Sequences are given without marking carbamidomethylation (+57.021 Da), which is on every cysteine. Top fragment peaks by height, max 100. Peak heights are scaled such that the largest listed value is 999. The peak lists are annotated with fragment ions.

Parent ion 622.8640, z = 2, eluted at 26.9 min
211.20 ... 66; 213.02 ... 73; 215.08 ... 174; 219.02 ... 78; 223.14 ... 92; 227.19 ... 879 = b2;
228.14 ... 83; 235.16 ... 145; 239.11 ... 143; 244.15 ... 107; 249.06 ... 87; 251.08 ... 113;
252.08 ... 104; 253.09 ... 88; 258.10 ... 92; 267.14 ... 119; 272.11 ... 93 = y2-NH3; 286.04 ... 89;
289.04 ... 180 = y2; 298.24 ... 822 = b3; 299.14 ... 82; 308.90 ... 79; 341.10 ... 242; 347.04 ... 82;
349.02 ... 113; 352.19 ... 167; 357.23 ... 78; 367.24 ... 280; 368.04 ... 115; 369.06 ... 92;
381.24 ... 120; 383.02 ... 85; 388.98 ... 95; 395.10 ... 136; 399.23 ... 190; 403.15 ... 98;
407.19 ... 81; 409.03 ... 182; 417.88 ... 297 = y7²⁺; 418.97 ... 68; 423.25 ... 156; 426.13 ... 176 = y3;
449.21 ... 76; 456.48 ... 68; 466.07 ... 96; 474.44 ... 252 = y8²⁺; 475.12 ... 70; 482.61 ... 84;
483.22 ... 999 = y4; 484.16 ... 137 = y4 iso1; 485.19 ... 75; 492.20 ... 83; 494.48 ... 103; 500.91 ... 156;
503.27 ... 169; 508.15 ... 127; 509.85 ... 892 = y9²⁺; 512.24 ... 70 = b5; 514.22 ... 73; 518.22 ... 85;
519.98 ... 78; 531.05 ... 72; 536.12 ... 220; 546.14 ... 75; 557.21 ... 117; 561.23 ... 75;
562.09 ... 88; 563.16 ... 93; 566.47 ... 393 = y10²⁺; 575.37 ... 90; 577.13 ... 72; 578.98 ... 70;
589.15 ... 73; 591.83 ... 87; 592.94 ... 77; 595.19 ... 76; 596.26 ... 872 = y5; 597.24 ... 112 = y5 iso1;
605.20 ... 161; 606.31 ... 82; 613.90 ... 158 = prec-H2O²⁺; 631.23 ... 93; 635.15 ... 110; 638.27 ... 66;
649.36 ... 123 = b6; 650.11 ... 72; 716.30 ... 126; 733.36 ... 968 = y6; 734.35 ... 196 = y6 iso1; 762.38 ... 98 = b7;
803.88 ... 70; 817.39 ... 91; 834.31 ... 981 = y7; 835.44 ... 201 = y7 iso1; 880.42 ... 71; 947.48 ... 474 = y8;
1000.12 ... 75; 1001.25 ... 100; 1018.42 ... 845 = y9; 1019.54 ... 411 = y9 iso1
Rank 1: IIALTHIGHNR
ID confidence: 99%
Mods: none | Molecular formula: C55H93N19O14 | Monoisotopic mass: 1243.7149 Da | Precursor mass error: -1.2 ppm | Explained intensity: 57% | Source protein: Trifunctional nucleotide phosphoesterase protein YfkN (yfkN, O34313) | Location: 867-877

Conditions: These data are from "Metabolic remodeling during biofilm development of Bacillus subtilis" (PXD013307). The origin of the sample is Bacillus subtilis subsp. subtilis NCIB 3610 = ATCC 6051 = DSM 10. Conditions of this sample: strain: NCIB 3610; material: pellicle biofilm cells; time: 28 h. The protein sample was treated with trypsin for digestion. Peptides were fragmented with HCD. Expect fragment mass errors of up to 0.5 m/z.